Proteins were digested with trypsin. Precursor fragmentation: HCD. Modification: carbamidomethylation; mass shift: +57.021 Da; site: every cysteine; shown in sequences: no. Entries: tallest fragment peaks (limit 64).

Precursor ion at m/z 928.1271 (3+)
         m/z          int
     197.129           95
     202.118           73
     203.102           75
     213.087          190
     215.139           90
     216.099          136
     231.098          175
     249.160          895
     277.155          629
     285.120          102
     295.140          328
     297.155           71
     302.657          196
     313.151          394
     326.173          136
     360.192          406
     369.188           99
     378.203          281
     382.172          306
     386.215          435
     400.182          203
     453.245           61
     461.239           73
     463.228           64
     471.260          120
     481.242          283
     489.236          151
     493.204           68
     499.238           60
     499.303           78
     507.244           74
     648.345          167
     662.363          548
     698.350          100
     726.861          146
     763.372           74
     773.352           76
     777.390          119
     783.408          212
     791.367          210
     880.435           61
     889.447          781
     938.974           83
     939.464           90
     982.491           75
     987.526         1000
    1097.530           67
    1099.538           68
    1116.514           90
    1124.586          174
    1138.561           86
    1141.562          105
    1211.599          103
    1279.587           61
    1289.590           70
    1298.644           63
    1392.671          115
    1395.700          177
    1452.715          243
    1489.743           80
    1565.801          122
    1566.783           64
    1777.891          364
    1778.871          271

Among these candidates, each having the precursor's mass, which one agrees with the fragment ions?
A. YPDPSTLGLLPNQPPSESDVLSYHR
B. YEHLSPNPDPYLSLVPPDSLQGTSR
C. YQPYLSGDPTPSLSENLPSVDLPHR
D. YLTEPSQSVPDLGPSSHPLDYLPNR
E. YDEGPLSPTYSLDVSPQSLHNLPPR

Option D.

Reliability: very high
Peak assignments: 197.129 -> int(VP); 203.102 -> int(TE-CO); 213.087 -> int(PD); 215.139 -> int(LT); 216.099 -> int(SQ); 231.098 -> int(TE); 249.160 -> a2; 277.155 -> b2; 295.140 -> int(PSQ-H2O); 313.151 -> int(PSQ); 326.173 -> int(PDL); 360.192 -> b3-H2O; 369.188 -> y3-NH3; 378.203 -> b3; 386.215 -> y3; 400.182 -> int(PSQS); 463.228 -> int(HPLD); 489.236 -> b4-H2O; 499.303 -> y4; 507.244 -> b4; 662.363 -> y5; 698.350 -> y12++; 726.861 -> y13++; 777.390 -> y6; 783.408 -> y14++; 880.435 -> y16-H2O++; 889.447 -> y16++; 938.974 -> y17++; 982.491 -> y18++; 987.526 -> y8; 1124.586 -> y9; 1138.561 -> y21++; 1211.599 -> y10; 1298.644 -> y11; 1395.700 -> y12; 1452.715 -> y13; 1565.801 -> y14; 1777.891 -> y16